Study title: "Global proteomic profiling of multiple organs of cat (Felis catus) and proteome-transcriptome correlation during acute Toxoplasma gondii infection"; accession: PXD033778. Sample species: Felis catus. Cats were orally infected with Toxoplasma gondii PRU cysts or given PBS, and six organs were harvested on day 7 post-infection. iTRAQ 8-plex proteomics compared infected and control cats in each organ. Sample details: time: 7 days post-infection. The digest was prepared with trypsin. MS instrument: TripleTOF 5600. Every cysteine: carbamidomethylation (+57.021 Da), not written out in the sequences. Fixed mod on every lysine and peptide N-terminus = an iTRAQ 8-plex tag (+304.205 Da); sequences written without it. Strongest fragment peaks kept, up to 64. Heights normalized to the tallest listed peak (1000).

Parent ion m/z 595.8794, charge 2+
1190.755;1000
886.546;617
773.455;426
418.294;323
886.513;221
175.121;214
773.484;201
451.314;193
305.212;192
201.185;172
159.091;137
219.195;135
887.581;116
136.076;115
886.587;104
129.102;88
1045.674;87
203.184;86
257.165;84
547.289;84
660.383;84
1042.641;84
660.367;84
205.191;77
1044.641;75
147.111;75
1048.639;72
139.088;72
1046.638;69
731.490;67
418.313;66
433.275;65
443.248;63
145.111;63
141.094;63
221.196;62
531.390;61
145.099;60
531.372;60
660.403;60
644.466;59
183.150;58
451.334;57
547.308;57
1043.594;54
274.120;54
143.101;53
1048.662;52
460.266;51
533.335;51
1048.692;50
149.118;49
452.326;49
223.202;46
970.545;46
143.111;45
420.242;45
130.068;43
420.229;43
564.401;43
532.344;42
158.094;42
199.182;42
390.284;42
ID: ILLSWVR - 0.98
PTMs: only the fixed ones
Formula: C50[13C]7H95N14[15N]O12
Theoretical neutral mass: 1189.7490 Da
Mass error: -4.0 ppm
Neutral mass: 1189.744 Da
Stretches of unproven order: W5-V6
Assignments: 158.094 is y1-17, 159.091 is W immonium, 175.121 is y1, 257.165 is y2-17, 305.212 is tag ion, 418.294 is b1, 443.248 is y3-17, 460.266 is y3, 531.372 is b2, 547.308 is y4, 644.466 is b3, 660.383 is y5, 731.490 is b4, 773.455 is y6, 1190.755 is precursor